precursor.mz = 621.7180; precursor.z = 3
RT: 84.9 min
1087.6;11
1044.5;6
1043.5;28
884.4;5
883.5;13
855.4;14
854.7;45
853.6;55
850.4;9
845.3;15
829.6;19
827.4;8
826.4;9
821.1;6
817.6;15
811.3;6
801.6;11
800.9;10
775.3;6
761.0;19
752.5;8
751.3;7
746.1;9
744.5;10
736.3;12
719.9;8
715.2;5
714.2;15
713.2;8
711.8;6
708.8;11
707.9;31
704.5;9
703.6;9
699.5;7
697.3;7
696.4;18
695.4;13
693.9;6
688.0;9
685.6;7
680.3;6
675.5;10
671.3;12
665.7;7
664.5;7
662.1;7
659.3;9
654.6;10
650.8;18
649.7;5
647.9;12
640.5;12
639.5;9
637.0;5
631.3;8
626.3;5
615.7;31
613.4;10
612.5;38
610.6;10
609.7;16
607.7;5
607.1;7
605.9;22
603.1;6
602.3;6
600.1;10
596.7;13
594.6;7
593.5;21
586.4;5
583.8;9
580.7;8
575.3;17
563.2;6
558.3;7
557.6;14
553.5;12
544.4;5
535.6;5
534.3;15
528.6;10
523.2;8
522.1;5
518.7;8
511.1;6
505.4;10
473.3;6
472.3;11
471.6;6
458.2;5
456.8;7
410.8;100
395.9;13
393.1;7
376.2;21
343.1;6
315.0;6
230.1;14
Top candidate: [+229.1629]-LELEITDSK[+229.1629]K[+229.1629]
Reliability: 99%
Modifications: a TMT 6/10/11-plex tag on the N-terminus, a TMT 6/10/11-plex tag on K9 and a TMT 6/10/11-plex tag on K10; Calculated monoisotopic mass: 1862.1333 Da; Mass error: -0.6 ppm; Share of listed intensity explained: 24%; Bond coverage: 6 of 9; Protein match: General vesicular transport factor p115 (USO1, O60763); Protein positions: 895-904; Taxon: Homo sapiens; Observed mass: 1862.132 Da; Residues the ladder does not order: L3-E4, T6-D7, S8-K9
Peaks accounted for: 410.8 -> y3²⁺, 615.7 -> parent-H2O³⁺, 1043.5 -> b7, 376.2 -> y1, 761.0 -> y9²⁺, 696.4 -> y8²⁺ or b4-H2O, 575.3 -> y6²⁺, 714.2 -> b4, 472.3 -> b2, 744.5 -> b9²⁺, 518.7 -> y5²⁺, 343.1 -> b1, 1044.5 -> b7 iso1, 715.2 -> b4 iso1

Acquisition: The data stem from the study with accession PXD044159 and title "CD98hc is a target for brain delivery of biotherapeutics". The sample is from Homo sapiens. The protease used was trypsin. Instrument = Orbitrap Fusion; fragmentation = CID. Expect fragment mass errors of up to 0.5 m/z.